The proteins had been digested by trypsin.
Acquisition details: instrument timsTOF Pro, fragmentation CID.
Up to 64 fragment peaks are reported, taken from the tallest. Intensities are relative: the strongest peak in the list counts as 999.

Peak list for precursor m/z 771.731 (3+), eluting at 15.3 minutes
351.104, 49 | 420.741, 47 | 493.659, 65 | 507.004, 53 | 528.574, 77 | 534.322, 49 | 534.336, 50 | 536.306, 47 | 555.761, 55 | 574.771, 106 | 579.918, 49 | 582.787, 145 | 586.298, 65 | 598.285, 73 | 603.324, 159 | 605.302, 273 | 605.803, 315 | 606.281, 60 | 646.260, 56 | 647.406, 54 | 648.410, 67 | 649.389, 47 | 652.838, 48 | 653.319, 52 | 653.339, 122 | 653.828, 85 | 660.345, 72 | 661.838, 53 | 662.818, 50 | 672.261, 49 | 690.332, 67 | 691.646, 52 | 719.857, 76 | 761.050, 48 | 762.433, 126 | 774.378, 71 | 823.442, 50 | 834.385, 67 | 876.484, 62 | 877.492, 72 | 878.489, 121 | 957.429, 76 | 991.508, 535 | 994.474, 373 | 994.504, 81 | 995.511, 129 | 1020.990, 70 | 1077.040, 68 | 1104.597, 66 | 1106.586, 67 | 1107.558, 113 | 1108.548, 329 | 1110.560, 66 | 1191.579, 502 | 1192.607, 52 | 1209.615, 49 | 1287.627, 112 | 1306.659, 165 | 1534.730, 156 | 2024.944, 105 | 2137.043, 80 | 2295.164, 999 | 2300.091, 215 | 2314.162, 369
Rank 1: GGARGYVTKTITGTDLVDSVFR, 0.60; or anything else, 0.40
Measured neutral mass: 2312.171 Da
Explained peaks: b10 at 991.508, y11-H2O at 1191.579, y10 at 1108.548, y11²⁺ M+1 at 605.803, y11²⁺ at 605.302, b12²⁺ at 603.324, y12-NH3²⁺ at 653.339, b11 at 1104.597, y16²⁺ at 876.484, y5-NH3 at 606.281, y12²⁺ at 661.838, y11-NH3 at 1192.607, y11 at 1209.615, y12-H2O²⁺ at 652.838